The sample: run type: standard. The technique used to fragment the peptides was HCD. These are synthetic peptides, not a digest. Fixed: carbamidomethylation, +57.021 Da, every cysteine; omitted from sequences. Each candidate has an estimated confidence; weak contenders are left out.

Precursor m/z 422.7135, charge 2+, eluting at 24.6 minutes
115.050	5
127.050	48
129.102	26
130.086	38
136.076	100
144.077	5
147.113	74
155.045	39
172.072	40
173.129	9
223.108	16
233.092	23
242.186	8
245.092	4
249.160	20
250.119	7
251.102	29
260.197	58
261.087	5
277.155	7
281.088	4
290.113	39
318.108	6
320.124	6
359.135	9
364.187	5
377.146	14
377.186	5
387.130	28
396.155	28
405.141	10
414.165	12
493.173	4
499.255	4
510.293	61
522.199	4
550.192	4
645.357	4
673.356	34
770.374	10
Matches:
  GNYSYLK: 0.95
Mods: none
Chemical formula: C39H57N9O12
Share of listed intensity explained: 76%
Bond coverage: 4 of 6
Precursor neutral mass: 843.412 Da
Order not shown by the fragments: G1-N2, S4-Y5
Matched peaks: 129.102 = y(1)-H2O, 130.086 = y(1)-NH3, 136.076 = imm Y, 144.077 = a(2), 147.113 = y(1), 155.045 = b(2)-NH3, 172.072 = b(2), 223.108 = int YS-CO, 233.092 = int YS-H2O, 242.186 = y(2)-H2O, 249.160 = int YL-CO, 251.102 = int YS, 260.197 = y(2), 277.155 = int YL, 318.108 = b(3)-NH3, 364.187 = int SYL, 396.155 = int YSY-H2O, 405.141 = b(4)-NH3, 414.165 = int YSY, 510.293 = y(4), 673.356 = y(5), 770.374 = y(6)-NH3